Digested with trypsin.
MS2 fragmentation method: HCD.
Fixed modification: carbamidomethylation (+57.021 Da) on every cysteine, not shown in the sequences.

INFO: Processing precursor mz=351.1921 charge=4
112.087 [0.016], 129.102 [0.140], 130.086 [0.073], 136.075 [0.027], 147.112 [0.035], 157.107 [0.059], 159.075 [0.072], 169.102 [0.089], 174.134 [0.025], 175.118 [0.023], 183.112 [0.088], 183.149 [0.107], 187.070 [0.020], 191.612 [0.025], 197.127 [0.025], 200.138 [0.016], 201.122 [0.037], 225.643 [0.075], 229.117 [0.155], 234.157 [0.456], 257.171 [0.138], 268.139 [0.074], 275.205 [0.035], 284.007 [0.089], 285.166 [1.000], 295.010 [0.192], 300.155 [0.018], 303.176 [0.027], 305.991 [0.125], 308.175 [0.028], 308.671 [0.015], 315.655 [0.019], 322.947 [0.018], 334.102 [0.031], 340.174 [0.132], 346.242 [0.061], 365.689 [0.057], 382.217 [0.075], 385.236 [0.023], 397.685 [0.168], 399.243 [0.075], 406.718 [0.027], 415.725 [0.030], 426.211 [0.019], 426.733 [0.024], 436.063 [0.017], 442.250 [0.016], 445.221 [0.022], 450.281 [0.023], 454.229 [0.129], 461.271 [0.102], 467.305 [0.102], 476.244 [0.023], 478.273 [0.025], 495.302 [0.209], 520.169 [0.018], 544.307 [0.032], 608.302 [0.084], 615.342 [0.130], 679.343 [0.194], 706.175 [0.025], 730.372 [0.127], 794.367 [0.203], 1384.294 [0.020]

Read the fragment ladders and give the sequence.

The precursor's neutral mass is 1400.739 Da, given m/z 351.1921 and charge 4+.

y series, read from the C-terminus, starting from water plus a proton (19.018):
y1 147.112: +128.094 = K
y2 275.205: +128.093 = K
y3 346.242: +71.037 = A
y4 461.271: +115.029 = D
y5 608.302: +147.031 = M(+15.99)
y6 679.343: +71.041 = A
y7 794.367: +115.024 = D
Spacing between the final y ion and MH+: 607.38 = an unresolved gap

b ladder (N-terminus first), start = proton (1.007):
b2 285.166: +284.159 = a gap that could be Q + R
b3 382.217: +97.051 = P
b4 495.302: +113.085 = L/I

Across the two ladders, b 495.302 to the complement of y 794.367: 113.08 = L/I

Putting the steps together: {284.159}PLLDAM(ox)DAKK. This is not a full sequence. Leu and Ile weigh the same, so both are written L.

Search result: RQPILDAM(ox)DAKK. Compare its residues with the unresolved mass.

The gap of 284.159 is RQ, calculated 284.160.
Calculated mass 1400.745 Da; observed 1400.739 Da.

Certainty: 0.99
Fragment annotation: 147.112 is y(1) +K | 275.205 is y(2) +K | 346.242 is y(3) +A | 461.271 is y(4) +D | 608.302 is y(5) +M(ox) | 679.343 is y(6) +A | 340.174 is y(6)^2 | 794.367 is y(7) +D | 397.685 is y(7)^2 | 454.229 is y(8)^2 +L | 285.166 is b(2) +RQ | 382.217 is b(3) +P | 191.612 is b(3)^2 | 495.302 is b(4) +I | 129.102 is y(1)-H2O | 130.086 is y(1)-NH3 | 544.307 is y(5)-CH4SO | 615.342 is y(6)-CH4SO | 308.175 is y(6)-CH4SO^2 | 730.372 is y(7)-CH4SO | 365.689 is y(7)-CH4SO^2 | 445.221 is y(8)-H2O^2 | 268.139 is b(2)-NH3 | 478.273 is b(4)-NH3 | 257.171 is a(2) | 467.305 is a(4) | 159.075 is internal-DA-CO | 187.070 is internal-DA | 200.138 is internal-AK | 201.122 is internal-LD-CO | 229.117 is internal-LD | 300.155 is internal-LDA | 334.102 is internal-DAM(ox) | 112.087 is immonium R-NH3